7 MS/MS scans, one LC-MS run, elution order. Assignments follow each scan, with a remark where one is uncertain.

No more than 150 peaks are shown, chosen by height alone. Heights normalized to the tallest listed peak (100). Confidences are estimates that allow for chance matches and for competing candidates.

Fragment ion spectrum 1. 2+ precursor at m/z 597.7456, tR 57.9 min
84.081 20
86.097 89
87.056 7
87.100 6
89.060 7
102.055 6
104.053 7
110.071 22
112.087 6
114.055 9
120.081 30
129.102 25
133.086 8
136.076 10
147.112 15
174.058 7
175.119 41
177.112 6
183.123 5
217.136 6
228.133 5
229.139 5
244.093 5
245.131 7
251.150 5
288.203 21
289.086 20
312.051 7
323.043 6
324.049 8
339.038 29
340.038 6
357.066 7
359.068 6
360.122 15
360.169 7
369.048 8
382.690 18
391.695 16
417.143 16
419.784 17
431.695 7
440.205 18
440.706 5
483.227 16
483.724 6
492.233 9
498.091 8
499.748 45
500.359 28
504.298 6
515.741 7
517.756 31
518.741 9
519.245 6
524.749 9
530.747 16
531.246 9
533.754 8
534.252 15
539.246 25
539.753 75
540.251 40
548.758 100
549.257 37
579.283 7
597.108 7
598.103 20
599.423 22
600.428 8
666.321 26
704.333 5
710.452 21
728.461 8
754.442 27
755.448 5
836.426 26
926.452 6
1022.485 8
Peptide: unidentified

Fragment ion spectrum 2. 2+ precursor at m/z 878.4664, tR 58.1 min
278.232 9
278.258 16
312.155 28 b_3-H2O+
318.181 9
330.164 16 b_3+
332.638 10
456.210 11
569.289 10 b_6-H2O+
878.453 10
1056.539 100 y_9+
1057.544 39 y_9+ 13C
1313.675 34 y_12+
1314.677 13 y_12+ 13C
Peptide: DTIISGLPQNINSVER, probability 60% / other, probability 40%

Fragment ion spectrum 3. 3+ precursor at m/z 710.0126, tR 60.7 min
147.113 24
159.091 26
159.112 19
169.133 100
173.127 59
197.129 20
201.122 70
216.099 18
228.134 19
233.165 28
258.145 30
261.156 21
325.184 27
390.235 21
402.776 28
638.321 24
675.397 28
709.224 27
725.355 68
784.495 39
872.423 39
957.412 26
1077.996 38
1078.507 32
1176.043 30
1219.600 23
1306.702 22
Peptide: unassigned

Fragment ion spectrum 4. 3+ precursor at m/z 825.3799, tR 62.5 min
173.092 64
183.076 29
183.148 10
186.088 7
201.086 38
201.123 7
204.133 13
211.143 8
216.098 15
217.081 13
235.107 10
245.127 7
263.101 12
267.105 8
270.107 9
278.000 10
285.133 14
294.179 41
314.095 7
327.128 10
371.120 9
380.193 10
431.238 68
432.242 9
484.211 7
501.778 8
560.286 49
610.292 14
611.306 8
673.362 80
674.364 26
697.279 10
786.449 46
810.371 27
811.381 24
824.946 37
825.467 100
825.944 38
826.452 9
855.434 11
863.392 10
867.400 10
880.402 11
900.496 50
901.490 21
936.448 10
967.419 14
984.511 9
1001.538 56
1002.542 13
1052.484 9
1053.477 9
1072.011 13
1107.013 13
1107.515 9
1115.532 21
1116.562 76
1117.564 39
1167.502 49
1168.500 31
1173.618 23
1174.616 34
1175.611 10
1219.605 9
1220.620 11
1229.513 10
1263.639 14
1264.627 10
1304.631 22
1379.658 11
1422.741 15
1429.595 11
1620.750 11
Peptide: unassigned

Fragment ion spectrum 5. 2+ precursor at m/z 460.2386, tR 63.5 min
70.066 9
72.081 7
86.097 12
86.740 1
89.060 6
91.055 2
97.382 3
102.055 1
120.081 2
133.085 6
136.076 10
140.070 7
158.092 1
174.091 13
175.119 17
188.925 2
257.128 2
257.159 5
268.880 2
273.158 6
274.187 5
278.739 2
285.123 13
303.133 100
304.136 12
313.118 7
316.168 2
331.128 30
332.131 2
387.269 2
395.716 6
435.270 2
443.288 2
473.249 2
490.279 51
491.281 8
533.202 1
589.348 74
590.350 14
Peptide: no peptide assigned

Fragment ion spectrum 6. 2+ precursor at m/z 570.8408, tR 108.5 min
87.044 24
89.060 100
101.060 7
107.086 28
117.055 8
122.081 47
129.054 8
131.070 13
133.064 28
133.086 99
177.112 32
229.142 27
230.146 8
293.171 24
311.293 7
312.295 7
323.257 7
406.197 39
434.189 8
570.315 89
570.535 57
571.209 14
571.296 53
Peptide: no confident match

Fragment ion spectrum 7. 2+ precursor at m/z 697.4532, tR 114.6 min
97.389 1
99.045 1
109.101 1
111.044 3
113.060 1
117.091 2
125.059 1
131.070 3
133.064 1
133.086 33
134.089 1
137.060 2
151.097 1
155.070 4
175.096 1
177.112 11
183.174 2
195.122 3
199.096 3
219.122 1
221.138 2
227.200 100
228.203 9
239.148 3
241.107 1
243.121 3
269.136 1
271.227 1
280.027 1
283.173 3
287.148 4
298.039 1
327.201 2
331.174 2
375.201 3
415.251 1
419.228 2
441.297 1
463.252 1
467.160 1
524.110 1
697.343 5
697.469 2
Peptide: not identified

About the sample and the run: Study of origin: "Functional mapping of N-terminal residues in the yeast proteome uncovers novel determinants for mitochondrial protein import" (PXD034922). The sample was taken from Saccharomyces cerevisiae. The study tests whether N-terminal acetyltransferases NatA, NatB and NatC bind translating ribosomes that make specific sets of proteins, especially mitochondrial precursors for NatC. Protein A-tagged catalytic subunits (Ard1p, Nat3p, Mak3p) were immunoprecipitated by selective translating ribosome affinity purification, with an untagged strain as control. Co-purified proteins were identified by label-free LC-MS/MS in two independent experiments. Digested with trypsin. The instrument in this experiment was Q Exactive; ions were fragmented by HCD.